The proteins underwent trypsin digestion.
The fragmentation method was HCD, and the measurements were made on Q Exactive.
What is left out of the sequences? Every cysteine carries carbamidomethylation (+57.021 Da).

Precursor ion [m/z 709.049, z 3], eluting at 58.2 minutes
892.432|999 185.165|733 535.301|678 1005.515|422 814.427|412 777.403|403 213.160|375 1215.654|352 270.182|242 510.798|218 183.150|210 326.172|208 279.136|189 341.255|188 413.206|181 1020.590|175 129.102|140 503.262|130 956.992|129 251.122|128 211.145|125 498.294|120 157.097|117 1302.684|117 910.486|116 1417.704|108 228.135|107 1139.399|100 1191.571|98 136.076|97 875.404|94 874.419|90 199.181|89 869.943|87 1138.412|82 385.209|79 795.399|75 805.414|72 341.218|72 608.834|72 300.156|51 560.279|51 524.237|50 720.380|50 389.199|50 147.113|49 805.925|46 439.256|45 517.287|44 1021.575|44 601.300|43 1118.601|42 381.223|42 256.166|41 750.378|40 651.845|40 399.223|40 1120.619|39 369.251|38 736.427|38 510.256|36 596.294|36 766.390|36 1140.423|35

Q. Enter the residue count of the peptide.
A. Residues: 21.

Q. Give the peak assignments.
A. 147.113 = y1, 381.223 = y3, 535.301 = y5, 720.380 = y7, 777.403 = y8, 892.432 = y9, 1005.515 = y10, 503.262 = y10++, 1118.601 = y11, 1215.654 = y12, 1302.684 = y13, 651.845 = y13++, 1417.704 = y14, 814.427 = y16++, 956.992 = y19++, 213.160 = b2, 270.182 = b3, 369.251 = b4, 498.294 = b5, 910.486 = b9, 1120.619 = b11, 129.102 = y1-H2O, 875.404 = y9-NH3, 869.943 = y17-H2O++, 185.165 = a2, 341.255 = a4, 157.097 = internal-VG, 183.150 = internal-PI-CO, 211.145 = internal-PI, 256.166 = internal-VGV, 326.172 = internal-VEP, 385.209 = internal-VGVE, 399.223 = internal-ILN[Deamidated]G, 413.206 = internal-PIDS, 439.256 = internal-VEPI, 510.256 = internal-PIDSP

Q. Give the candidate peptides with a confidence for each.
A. IVGVEPIDSPILN[Deamidated]GGQPGPHK
P(correct): 0.99
Close rivals: none found

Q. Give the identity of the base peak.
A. The ion y9 accounts for m/z 892.432: the last 9 residues (NGGQPGPHK), charge 1+.

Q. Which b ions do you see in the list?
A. b2, b3, b4, b5, b9 and b11.

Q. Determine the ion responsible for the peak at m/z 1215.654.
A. That's y12 at m/z 1215.654, in other words the last 12 residues (PILNGGQPGPHK), charge 1+.

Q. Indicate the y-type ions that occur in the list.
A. y1, y3, y5, y7, y8, y9, y10, y11, y12, y13, y14, y16 and y19.